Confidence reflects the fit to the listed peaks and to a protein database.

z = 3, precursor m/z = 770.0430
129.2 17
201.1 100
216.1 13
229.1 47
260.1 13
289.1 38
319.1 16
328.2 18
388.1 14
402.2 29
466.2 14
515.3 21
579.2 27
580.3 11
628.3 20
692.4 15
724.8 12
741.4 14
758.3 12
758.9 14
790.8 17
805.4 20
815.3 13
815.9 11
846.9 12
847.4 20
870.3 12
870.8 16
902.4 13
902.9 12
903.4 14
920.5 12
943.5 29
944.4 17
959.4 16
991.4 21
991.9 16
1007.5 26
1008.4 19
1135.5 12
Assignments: 201.1 a2, 229.1 b2, 319.1 y3, 328.2 b3, 466.2 y4, 579.2 y5, 580.3 y5 iso1, 692.4 y6, 790.8 y14++, 805.4 y7, 847.4 y15++, 920.5 y8, 991.4 y17++, 1007.5 y9, 1008.4 y9 iso1, 1135.5 y10
Interpretation: DIVC[Carbamidomethyl]QIADEEKSDLIIM[Oxidation]GSR, 99%
Formula: C95H162N26O36S2
Calculated mass: 2307.1086 Da
Mass error: -0.6 ppm
Share of listed intensity explained: 50%
Bonds covered: 12 of 19
Taxon: Trichodesmium erythraeum
Measured neutral mass: 2307.107 Da
Order taken from the database: D1-I2, C4-Q5, A7-E10, G18-R20

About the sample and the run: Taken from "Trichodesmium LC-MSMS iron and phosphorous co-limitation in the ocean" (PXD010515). The sample was sourced from Trichodesmium erythraeum IMS101. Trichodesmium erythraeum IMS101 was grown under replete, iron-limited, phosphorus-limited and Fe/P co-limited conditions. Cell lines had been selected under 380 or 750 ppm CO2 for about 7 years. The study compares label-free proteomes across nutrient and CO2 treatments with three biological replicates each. Conditions of this sample: strain: IMS101. enzyme=trypsin. What were the spectra measured on? Orbitrap Fusion. Expect fragment mass errors of up to 0.5 m/z.